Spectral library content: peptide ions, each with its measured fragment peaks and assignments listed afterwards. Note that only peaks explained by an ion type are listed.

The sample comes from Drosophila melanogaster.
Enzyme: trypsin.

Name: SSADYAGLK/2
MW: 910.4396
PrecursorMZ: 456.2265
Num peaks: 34
129.066 42 internal AG
129.103 26 y1-H2O
130.087 17 y1-NH3
131.082 26 internal SA-CO
136.076 34 Y immonium
141.066 7 internal SA-H2O
147.077 100 a2
147.113 34 y1
157.061 41 b2-H2O
159.077 17 internal SA
175.072 48 b2
187.072 5 internal AD
207.114 4 internal YA-CO
228.099 17 b3-H2O
235.109 9 internal YA
242.188 5 y2-H2O
251.104 8 internal DY-CO
260.198 22 y2
274.105 9 internal SAD
279.100 8 internal DY
292.131 16 internal YAG
317.220 56 y3
343.125 3 b4-H2O
350.137 19 internal ADY
388.257 45 y4
405.213 3 internal YAGL
407.158 23 internal DYAG
421.172 3 internal ADYA
551.321 61 y5
666.348 73 y6
719.370 3 y7-H2O
737.385 92 y7
806.408 5 y8-H2O
824.416 20 y8
Est. probability: 0.99

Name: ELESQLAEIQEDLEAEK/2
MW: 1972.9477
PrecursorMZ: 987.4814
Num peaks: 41
129.104 19 y1-H2O
147.115 19 y1
199.075 17 internal ES-H2O
201.090 28 internal AE
215.143 100 a2
216.102 47 internal SQ
217.085 15 internal ES
225.127 66 b2-H2O
229.123 19 internal DL
242.154 14 internal QL
243.138 78 b2
258.113 35 internal QE
258.147 18 y2-H2O
276.161 22 y2
314.178 21 internal LAE
327.136 50 internal ESQ-H2O
329.188 24 y3-H2O
345.145 24 internal ESQ
347.199 63 y3
354.173 42 b3-H2O
358.168 19 internal EDL
371.200 16 internal EIQ
372.182 30 b3
441.206 32 b4-H2O
458.232 45 y4-H2O
476.243 47 y4
486.231 18 internal IQED
569.266 30 b5-H2O
587.276 19 b5
589.329 47 y5
682.355 26 b6-H2O
704.359 33 y6
753.389 18 b7-H2O
771.401 14 b7
833.405 32 y7
944.438 38 y8-NH3
961.464 44 y8
1074.545 68 y9
1203.595 52 y10
1274.633 98 y11
1387.720 44 y12
Est. probability: 0.99

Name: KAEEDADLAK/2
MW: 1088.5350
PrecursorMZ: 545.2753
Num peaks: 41
129.104 93 y1-H2O
130.088 21 y1-NH3
147.115 41 y1
182.131 5 b2-H2O
183.115 9 b2-NH3
200.142 16 b2
201.089 3 internal AE
218.153 35 y2
300.160 3 internal ADL
302.103 4 internal DAD
311.176 5 b3-H2O
312.160 3 b3-NH3
329.187 7 b3
330.134 2 internal AEE
331.239 37 y3
415.189 3 internal DADL
431.147 5 internal EDAD
445.163 4 internal AEED
446.268 7 y4
458.232 4 b4
517.305 20 y5
536.277 6 p-H2O(2+)
536.770 39 p-NH3(2+)
555.249 2 b5-H2O
556.236 3 b5-NH3
573.259 10 b5
632.334 13 y6
644.297 7 b6
741.314 6 b7-H2O
742.301 12 b7-NH3
759.325 56 b7
761.377 21 y7
844.415 5 a8
854.400 5 b8-H2O
855.390 5 b8-NH3
872.411 34 b8
890.421 57 y8
915.452 3 a9
925.439 4 b9-H2O
943.448 20 b9
961.459 100 y9
Est. probability: 0.99

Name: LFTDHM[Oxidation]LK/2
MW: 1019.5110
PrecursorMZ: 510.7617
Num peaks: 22
110.071 10 H immonium
120.081 100 F immonium
129.102 36 y1-H2O
130.086 17 y1-NH3
147.113 32 y1
233.165 84 a2
260.198 8 y2
261.160 15 b2
354.141 11 internal TDH
380.687 17 y6(2+)
407.234 16 y3
422.225 8 y7-CH4SO(2+)
454.221 18 y7(2+)
480.293 14 y4-CH4SO
501.178 17 internal TDHM[Oxidation]
544.294 32 y4
595.320 12 y5-CH4SO
659.322 17 y5
696.370 60 y6-CH4SO
760.367 61 y6
843.440 25 y7-CH4SO
907.437 20 y7
Est. probability: 0.99